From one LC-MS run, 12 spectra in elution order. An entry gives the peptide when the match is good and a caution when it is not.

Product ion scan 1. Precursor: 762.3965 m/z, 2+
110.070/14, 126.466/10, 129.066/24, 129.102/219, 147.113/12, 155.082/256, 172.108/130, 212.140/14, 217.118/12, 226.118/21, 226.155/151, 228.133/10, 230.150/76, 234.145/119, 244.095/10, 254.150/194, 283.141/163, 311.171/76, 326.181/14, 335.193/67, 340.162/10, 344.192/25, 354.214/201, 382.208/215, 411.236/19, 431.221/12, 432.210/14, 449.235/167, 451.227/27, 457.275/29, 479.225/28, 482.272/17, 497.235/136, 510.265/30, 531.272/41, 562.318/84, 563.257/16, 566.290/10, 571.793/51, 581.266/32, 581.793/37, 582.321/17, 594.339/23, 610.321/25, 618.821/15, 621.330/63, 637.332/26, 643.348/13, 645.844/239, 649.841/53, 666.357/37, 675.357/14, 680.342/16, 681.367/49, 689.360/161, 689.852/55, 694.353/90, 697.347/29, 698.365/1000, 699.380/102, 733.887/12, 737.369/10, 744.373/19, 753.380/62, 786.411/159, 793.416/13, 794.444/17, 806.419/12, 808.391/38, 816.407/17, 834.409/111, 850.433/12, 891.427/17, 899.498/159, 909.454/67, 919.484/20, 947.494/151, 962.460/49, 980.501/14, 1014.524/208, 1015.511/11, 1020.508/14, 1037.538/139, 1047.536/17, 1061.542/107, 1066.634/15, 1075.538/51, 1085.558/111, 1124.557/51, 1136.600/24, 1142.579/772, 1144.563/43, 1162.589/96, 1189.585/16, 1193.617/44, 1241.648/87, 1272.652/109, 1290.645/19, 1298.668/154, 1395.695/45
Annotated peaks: no ion series assigned
Rank 1: unknown

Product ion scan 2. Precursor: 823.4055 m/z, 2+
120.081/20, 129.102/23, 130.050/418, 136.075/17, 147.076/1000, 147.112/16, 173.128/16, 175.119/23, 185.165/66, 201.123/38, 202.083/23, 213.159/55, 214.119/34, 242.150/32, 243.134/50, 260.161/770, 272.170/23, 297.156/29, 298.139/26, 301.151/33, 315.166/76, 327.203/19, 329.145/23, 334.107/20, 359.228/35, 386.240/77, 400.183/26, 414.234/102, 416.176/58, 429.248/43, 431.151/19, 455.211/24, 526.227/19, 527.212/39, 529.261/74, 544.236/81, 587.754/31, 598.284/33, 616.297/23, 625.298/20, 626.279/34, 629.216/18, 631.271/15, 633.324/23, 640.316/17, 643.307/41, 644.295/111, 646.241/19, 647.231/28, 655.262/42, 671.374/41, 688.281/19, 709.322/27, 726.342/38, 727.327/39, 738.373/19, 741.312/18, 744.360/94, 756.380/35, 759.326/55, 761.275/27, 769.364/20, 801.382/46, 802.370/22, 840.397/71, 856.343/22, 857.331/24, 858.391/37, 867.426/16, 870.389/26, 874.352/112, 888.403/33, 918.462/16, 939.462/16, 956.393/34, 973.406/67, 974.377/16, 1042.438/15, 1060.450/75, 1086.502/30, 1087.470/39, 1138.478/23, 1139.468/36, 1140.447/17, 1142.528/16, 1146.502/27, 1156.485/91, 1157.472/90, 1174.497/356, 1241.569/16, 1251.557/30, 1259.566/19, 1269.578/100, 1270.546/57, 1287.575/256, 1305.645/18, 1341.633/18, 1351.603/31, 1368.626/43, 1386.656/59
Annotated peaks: no ion series assigned
Rank 1: unknown

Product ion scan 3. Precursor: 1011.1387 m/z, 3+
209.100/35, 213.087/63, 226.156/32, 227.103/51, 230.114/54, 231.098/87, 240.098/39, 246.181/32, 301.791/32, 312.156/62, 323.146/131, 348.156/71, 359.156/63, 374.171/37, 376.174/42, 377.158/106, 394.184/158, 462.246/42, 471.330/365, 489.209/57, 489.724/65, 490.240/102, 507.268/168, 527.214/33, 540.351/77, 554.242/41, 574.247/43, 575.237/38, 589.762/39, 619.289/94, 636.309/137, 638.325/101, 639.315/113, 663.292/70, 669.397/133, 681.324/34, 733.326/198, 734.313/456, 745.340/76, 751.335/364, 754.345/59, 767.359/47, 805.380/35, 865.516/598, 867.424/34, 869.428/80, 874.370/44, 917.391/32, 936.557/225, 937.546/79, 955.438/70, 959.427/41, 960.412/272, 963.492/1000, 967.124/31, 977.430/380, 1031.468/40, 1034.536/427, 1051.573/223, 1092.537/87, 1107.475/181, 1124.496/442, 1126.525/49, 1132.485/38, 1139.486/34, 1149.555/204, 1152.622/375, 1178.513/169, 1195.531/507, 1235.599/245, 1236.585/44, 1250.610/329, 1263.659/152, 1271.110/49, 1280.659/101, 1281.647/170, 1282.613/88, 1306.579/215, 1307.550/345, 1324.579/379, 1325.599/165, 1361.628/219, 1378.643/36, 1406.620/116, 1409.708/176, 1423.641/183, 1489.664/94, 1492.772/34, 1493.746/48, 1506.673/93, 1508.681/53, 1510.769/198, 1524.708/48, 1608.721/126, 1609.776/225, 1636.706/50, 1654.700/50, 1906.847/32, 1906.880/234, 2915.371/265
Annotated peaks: no ion series assigned
Rank 1: no confident match

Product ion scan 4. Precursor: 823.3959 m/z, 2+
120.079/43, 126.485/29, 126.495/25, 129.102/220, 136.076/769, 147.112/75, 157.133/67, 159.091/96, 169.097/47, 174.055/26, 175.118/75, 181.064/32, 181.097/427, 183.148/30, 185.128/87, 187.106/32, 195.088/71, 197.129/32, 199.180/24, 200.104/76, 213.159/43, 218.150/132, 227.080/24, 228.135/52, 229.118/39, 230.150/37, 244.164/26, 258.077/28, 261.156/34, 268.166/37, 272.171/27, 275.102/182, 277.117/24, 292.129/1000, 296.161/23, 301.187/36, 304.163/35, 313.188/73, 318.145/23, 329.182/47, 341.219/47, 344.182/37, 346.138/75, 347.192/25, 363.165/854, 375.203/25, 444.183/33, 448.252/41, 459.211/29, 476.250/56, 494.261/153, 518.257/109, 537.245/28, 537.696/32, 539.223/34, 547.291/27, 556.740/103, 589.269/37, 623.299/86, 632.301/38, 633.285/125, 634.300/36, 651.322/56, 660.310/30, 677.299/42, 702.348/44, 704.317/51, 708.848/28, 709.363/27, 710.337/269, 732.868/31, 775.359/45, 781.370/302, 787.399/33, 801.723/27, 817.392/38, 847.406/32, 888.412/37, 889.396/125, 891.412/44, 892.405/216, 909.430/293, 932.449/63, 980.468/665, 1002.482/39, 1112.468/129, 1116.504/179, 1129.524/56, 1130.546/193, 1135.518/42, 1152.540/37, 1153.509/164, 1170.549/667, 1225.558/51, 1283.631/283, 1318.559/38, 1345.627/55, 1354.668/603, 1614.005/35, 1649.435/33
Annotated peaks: no ion series assigned
Rank 1: none found

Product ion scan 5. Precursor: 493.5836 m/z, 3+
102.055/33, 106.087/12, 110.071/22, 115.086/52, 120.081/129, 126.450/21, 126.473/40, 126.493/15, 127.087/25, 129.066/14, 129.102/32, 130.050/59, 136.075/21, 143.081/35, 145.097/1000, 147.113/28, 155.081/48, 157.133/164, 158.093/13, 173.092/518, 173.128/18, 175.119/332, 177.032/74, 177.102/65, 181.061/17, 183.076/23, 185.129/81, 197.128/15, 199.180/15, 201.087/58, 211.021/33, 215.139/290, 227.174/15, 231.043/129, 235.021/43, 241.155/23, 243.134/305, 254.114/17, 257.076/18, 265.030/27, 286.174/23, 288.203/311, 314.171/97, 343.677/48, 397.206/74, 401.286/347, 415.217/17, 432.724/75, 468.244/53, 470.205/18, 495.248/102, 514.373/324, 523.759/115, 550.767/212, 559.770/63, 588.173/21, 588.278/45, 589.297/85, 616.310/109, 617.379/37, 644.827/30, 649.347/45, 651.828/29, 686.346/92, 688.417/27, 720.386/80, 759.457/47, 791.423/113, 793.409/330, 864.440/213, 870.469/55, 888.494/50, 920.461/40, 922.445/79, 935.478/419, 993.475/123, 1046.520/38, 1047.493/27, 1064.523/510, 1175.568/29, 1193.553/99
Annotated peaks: no ion series assigned
Rank 1: unidentified

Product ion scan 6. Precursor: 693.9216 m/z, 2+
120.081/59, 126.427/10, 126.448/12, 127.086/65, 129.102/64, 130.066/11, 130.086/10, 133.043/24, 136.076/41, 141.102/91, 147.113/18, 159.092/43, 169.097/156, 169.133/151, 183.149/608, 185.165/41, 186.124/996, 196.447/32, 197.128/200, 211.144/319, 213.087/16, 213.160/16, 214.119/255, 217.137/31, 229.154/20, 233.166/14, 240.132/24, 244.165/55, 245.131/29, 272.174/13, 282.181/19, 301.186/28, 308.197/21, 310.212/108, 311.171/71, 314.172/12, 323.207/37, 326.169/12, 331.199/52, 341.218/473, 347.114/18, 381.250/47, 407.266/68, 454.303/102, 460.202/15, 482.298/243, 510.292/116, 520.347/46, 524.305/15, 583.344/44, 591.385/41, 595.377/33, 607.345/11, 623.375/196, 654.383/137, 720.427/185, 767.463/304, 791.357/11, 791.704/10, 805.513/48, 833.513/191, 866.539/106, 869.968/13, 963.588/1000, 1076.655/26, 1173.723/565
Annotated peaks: no ion series assigned
Rank 1: unknown

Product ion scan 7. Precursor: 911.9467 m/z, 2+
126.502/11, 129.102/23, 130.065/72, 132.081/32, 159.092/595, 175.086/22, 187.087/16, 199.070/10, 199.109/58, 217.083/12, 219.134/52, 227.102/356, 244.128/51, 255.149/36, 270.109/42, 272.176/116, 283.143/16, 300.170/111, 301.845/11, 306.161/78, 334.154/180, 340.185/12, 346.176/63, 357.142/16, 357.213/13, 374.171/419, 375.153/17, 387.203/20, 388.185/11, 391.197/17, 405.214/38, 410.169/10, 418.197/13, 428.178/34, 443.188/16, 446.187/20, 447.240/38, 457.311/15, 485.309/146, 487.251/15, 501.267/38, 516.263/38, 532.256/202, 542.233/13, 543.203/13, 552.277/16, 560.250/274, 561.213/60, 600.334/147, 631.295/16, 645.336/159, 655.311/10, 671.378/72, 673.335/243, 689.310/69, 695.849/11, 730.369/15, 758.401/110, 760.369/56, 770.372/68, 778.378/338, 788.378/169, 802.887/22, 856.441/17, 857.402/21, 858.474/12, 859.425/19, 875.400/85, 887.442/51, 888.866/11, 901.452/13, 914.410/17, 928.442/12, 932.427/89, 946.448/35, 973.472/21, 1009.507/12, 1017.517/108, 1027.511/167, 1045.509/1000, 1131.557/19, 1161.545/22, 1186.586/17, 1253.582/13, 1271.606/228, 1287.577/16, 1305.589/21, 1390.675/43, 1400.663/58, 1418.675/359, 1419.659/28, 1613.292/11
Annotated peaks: no ion series assigned
Rank 1: no peptide assigned

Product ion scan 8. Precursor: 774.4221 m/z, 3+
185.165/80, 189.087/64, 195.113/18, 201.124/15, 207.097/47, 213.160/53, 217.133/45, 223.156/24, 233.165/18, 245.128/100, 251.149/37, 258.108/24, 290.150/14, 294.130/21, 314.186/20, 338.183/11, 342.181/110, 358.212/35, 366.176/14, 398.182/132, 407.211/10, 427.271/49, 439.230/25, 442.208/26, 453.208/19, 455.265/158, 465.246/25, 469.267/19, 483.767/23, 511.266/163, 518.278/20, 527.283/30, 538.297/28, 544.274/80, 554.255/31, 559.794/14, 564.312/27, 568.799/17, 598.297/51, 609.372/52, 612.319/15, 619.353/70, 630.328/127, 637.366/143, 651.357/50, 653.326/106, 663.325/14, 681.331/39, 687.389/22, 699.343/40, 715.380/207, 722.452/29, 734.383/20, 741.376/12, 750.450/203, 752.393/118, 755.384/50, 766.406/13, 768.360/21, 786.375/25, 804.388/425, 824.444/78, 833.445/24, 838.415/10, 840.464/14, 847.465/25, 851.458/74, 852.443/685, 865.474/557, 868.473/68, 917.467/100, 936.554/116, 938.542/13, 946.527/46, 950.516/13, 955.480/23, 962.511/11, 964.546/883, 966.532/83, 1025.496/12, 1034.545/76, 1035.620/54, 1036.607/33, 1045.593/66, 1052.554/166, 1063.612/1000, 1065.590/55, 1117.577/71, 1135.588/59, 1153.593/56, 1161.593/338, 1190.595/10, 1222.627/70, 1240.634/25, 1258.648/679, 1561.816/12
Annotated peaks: no ion series assigned
Rank 1: unknown

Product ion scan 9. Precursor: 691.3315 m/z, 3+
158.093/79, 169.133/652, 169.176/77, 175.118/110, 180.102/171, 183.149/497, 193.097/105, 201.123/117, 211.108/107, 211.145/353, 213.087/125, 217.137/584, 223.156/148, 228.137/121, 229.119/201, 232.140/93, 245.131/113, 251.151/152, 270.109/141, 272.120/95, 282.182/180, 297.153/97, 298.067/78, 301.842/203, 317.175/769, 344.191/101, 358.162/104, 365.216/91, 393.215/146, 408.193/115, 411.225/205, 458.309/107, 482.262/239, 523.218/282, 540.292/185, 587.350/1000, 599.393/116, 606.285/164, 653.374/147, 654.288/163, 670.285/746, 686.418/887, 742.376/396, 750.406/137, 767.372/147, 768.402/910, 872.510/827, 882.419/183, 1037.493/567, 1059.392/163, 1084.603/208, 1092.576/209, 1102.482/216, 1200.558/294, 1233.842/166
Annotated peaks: no ion series assigned
Rank 1: no reliable match

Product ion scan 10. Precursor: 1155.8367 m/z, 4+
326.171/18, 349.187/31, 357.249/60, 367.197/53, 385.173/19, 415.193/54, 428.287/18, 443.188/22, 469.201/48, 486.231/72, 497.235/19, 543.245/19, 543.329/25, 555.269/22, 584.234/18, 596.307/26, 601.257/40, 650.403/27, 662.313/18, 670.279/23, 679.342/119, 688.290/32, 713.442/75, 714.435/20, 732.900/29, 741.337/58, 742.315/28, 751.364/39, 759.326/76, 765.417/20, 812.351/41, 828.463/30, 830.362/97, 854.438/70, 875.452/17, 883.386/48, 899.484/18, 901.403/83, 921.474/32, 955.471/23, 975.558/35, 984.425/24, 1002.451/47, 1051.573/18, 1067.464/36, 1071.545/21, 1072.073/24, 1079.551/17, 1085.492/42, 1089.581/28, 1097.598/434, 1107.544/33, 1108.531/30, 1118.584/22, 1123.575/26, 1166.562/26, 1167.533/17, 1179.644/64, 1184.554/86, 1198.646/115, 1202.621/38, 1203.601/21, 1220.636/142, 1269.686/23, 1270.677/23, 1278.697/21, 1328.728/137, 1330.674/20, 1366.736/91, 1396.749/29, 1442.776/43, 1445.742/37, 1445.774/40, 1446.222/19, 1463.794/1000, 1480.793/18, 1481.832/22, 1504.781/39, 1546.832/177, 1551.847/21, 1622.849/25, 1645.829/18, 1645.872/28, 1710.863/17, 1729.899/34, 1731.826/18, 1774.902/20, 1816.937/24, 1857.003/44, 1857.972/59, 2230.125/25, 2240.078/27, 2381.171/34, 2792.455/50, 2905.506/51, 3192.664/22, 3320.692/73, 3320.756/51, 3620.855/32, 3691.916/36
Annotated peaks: no ion series assigned
Rank 1: none found

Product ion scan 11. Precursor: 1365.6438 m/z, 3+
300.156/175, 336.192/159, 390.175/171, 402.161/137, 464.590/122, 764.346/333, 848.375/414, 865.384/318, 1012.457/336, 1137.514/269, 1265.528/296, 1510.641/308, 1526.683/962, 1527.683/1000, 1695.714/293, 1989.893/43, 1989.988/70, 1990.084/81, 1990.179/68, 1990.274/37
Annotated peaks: no ion series assigned
Rank 1: unassigned

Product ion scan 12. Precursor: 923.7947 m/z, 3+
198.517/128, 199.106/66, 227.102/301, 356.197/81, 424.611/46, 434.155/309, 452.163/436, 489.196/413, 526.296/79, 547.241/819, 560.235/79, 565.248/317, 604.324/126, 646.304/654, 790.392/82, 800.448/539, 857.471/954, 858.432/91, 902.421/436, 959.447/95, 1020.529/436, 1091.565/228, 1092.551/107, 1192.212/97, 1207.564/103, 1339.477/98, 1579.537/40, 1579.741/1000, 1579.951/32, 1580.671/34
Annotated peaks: no ion series assigned
Rank 1: no confident match

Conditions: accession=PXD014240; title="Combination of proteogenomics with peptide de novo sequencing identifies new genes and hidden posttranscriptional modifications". Sample source (organism): Sordaria macrospora. Sample details: strain: R19027 (wild type); genotype: wild type; genome: PRJNA391581; material: mycelium; time: 7 days; medium: BMM liquid medium; method: trypsin digestion, pH 8. Digestion: trypsin.